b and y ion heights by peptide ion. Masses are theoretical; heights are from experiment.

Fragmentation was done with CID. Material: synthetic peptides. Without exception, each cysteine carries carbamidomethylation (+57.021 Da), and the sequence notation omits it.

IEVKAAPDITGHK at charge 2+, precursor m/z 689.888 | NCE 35
mass=243.134; I=12; ann=b2
mass=284.172; I=2; ann=y2
mass=341.193; I=3; ann=y3
mass=342.202; I=12; ann=b3
mass=355.216; I=2; ann=b7^2
mass=384.206; I=3; ann=y7^2
mass=419.725; I=2; ann=y8^2
mass=442.241; I=5; ann=y4
mass=455.243; I=4; ann=y9^2
mass=470.297; I=7; ann=b4
mass=519.291; I=20; ann=y10^2
mass=519.795; I=7; ann=b10^2
mass=541.334; I=18; ann=b5
mass=548.306; I=2; ann=b11^2
mass=555.325; I=15; ann=y5
mass=568.825; I=100; ann=y11^2
mass=612.372; I=29; ann=b6
mass=616.835; I=13; ann=b12^2
mass=633.346; I=12; ann=y12^2
mass=670.352; I=4; ann=y6
mass=709.424; I=2; ann=b7
mass=767.405; I=59; ann=y7
mass=824.451; I=10; ann=b8
mass=838.442; I=54; ann=y8
mass=909.479; I=84; ann=y9
mass=937.535; I=4; ann=b9
mass=1037.574; I=20; ann=y10
mass=1038.583; I=14; ann=b10
mass=1095.604; I=4; ann=b11
mass=1136.642; I=7; ann=y11
mass=1232.663; I=5; ann=b12

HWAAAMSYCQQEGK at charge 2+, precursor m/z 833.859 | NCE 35
mass=324.146; I=33; ann=b2
mass=333.177; I=2; ann=y3
mass=378.168; I=3; ann=b7^2
mass=395.183; I=7; ann=b3
mass=456.698; I=1; ann=y7^2
mass=461.235; I=3; ann=y4
mass=466.220; I=12; ann=b4
mass=500.214; I=1; ann=y8^2
mass=537.257; I=15; ann=b5
mass=589.294; I=5; ann=y5
mass=601.252; I=1; ann=y10^2
mass=636.771; I=2; ann=y11^2
mass=667.774; I=3; ann=b11^2
mass=668.297; I=21; ann=b6
mass=672.290; I=2; ann=y12^2
mass=732.295; I=4; ann=b12^2
mass=749.325; I=18; ann=y6
mass=755.329; I=10; ann=b7
mass=760.806; I=31; ann=b13^2
mass=765.329; I=20; ann=y13^2
mass=912.388; I=19; ann=y7
mass=918.393; I=9; ann=b8
mass=999.420; I=43; ann=y8
mass=1078.423; I=6; ann=b9
mass=1130.460; I=44; ann=y9
mass=1201.498; I=29; ann=y10
mass=1206.482; I=8; ann=b10
mass=1272.535; I=41; ann=y11
mass=1334.541; I=6; ann=b11
mass=1343.572; I=100; ann=y12
mass=1463.583; I=12; ann=b12
mass=1520.604; I=15; ann=b13
mass=1529.651; I=11; ann=y13

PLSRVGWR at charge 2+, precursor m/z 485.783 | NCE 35
mass=175.119; I=61; ann=y1
mass=211.144; I=26; ann=b2
mass=227.642; I=3; ann=b4^2
mass=259.148; I=3; ann=y4^2
mass=298.176; I=10; ann=b3
mass=337.198; I=6; ann=y5^2
mass=361.198; I=10; ann=y2
mass=380.714; I=35; ann=y6^2
mass=398.727; I=19; ann=b7^2
mass=418.220; I=39; ann=y3
mass=437.256; I=35; ann=y7^2
mass=454.277; I=71; ann=b4
mass=517.288; I=68; ann=y4
mass=553.346; I=13; ann=b5
mass=610.367; I=16; ann=b6
mass=760.421; I=13; ann=y6
mass=796.446; I=100; ann=b7
mass=873.505; I=6; ann=y7

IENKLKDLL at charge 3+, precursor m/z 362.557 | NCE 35
mass=132.102; I=15; ann=y1
mass=243.134; I=21; ann=b2
mass=245.186; I=4; ann=y2
mass=299.682; I=1; ann=b5^2
mass=301.200; I=7; ann=y5^2
mass=357.177; I=27; ann=b3
mass=421.243; I=8; ann=b7^2
mass=422.269; I=55; ann=y7^2
mass=477.785; I=97; ann=b8^2
mass=485.272; I=4; ann=b4
mass=486.790; I=100; ann=y8^2
mass=488.308; I=8; ann=y4
mass=598.356; I=2; ann=b5
mass=601.392; I=4; ann=y5
mass=841.478; I=2; ann=b7

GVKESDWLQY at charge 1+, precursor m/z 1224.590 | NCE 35
mass=414.235; I=5; ann=b4
mass=501.267; I=5; ann=b5
mass=609.303; I=2; ann=y4
mass=616.294; I=33; ann=b6
mass=724.330; I=1; ann=y5
mass=802.373; I=34; ann=b7
mass=811.362; I=2; ann=y6
mass=915.457; I=84; ann=b8
mass=940.405; I=2; ann=y7
mass=1043.516; I=100; ann=b9
mass=1068.500; I=34; ann=y8

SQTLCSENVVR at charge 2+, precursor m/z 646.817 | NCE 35
mass=216.098; I=22; ann=b2
mass=274.187; I=19; ann=y2
mass=317.146; I=13; ann=b3
mass=373.256; I=14; ann=y3
mass=430.230; I=12; ann=b4
mass=432.206; I=3; ann=y7^2
mass=487.299; I=17; ann=y4
mass=488.748; I=3; ann=y8^2
mass=539.271; I=11; ann=y9^2
mass=590.260; I=13; ann=b5
mass=603.301; I=5; ann=y10^2
mass=616.341; I=17; ann=y5
mass=677.292; I=2; ann=b6
mass=703.373; I=47; ann=y6
mass=806.335; I=6; ann=b7
mass=863.404; I=100; ann=y7
mass=920.378; I=4; ann=b8
mass=976.488; I=37; ann=y8
mass=1019.446; I=16; ann=b9
mass=1077.536; I=73; ann=y9
mass=1118.515; I=14; ann=b10

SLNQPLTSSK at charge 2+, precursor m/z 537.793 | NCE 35
mass=201.123; I=16; ann=b2
mass=234.145; I=4; ann=y2
mass=315.166; I=6; ann=b3
mass=321.177; I=17; ann=y3
mass=422.225; I=12; ann=y4
mass=437.735; I=89; ann=y8^2
mass=443.225; I=30; ann=b4
mass=494.277; I=3; ann=y9^2
mass=632.361; I=100; ann=y6
mass=653.362; I=6; ann=b6
mass=754.409; I=9; ann=b7
mass=760.420; I=22; ann=y7
mass=841.441; I=2; ann=b8
mass=874.463; I=75; ann=y8
mass=928.473; I=5; ann=b9

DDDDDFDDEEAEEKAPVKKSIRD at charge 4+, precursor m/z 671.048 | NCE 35
mass=231.061; I=10; ann=b2
mass=346.088; I=10; ann=b3
mass=461.115; I=8; ann=b4
mass=490.947; I=5; ann=y13^3
mass=576.142; I=8; ann=b5
mass=576.976; I=8; ann=y15^3
mass=615.318; I=20; ann=y16^3
mass=653.660; I=100; ann=y17^3
mass=723.210; I=5; ann=b6
mass=735.917; I=2; ann=y13^2
mass=741.026; I=60; ann=y19^3
mass=779.368; I=62; ann=y20^3
mass=856.052; I=5; ann=y22^3

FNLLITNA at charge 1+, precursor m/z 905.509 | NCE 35
mass=262.119; I=2; ann=b2
mass=305.146; I=2; ann=y3
mass=375.203; I=18; ann=b3
mass=418.230; I=10; ann=y4
mass=488.287; I=40; ann=b4
mass=531.314; I=7; ann=y5
mass=601.371; I=100; ann=b5
mass=644.398; I=11; ann=y6
mass=702.419; I=36; ann=b6
mass=758.441; I=12; ann=y7
mass=816.461; I=52; ann=b7

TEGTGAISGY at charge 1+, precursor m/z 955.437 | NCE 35
mass=326.135; I=6; ann=y3
mass=439.219; I=8; ann=y4
mass=510.256; I=6; ann=y5
mass=517.225; I=15; ann=b6
mass=567.277; I=17; ann=y6
mass=630.309; I=62; ann=b7
mass=668.325; I=11; ann=y7
mass=717.341; I=26; ann=b8
mass=725.346; I=100; ann=y8
mass=774.363; I=32; ann=b9
mass=854.389; I=4; ann=y9

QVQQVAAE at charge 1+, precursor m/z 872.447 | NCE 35
mass=356.193; I=11; ann=b3
mass=389.203; I=1; ann=y4
mass=484.251; I=9; ann=b4
mass=517.262; I=6; ann=y5
mass=583.320; I=51; ann=b5
mass=645.320; I=13; ann=y6
mass=654.357; I=59; ann=b6
mass=725.394; I=100; ann=b7

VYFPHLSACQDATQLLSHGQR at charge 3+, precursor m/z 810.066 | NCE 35
mass=249.133; I=2; ann=y4^2
mass=263.139; I=5; ann=b2
mass=292.649; I=2; ann=y5^2
mass=303.178; I=1; ann=y2
mass=322.663; I=2; ann=b5^2
mass=349.191; I=2; ann=y6^2
mass=360.199; I=6; ann=y3
mass=405.733; I=3; ann=y7^2
mass=410.207; I=2; ann=b3
mass=469.762; I=1; ann=y8^2
mass=497.258; I=9; ann=y4
mass=507.260; I=2; ann=b4
mass=520.286; I=3; ann=y9^2
mass=538.255; I=3; ann=b9^2
mass=555.804; I=8; ann=y10^2
mass=584.290; I=17; ann=y5
mass=602.284; I=6; ann=b10^2
mass=613.318; I=4; ann=y11^2
mass=644.319; I=15; ann=b5
mass=659.798; I=4; ann=b11^2
mass=677.347; I=5; ann=y12^2
mass=695.316; I=2; ann=b12^2
mass=697.374; I=23; ann=y6
mass=745.840; I=16; ann=b13^2
mass=757.403; I=24; ann=b6
mass=792.881; I=18; ann=y14^2
mass=836.397; I=48; ann=y15^2
mass=844.435; I=3; ann=b7
mass=866.412; I=4; ann=b15^2
mass=892.939; I=34; ann=y16^2
mass=915.472; I=6; ann=b8
mass=922.954; I=3; ann=b16^2
mass=938.517; I=9; ann=y8
mass=961.469; I=20; ann=y17^2
mass=966.470; I=2; ann=b17^2
mass=1009.995; I=100; ann=y18^2
mass=1034.999; I=3; ann=b18^2
mass=1039.564; I=4; ann=y9
mass=1063.510; I=2; ann=b19^2
mass=1075.503; I=8; ann=b9
mass=1083.529; I=10; ann=y19^2
mass=1110.601; I=4; ann=y10
mass=1127.539; I=7; ann=b20^2
mass=1165.061; I=4; ann=y20^2
mass=1203.562; I=3; ann=b10
mass=1225.628; I=2; ann=y11
mass=1318.589; I=3; ann=b11
mass=1490.673; I=2; ann=b13

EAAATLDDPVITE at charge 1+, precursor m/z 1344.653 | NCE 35
mass=557.293; I=5; ann=b6
mass=558.313; I=29; ann=y5
mass=672.320; I=5; ann=b7
mass=673.340; I=9; ann=y6
mass=787.347; I=26; ann=b8
mass=788.367; I=6; ann=y7
mass=901.451; I=8; ann=y8
mass=983.468; I=64; ann=b10
mass=1002.499; I=18; ann=y9
mass=1073.536; I=9; ann=y10
mass=1096.552; I=100; ann=b11
mass=1144.573; I=5; ann=y11
mass=1197.600; I=97; ann=b12
mass=1215.610; I=16; ann=y12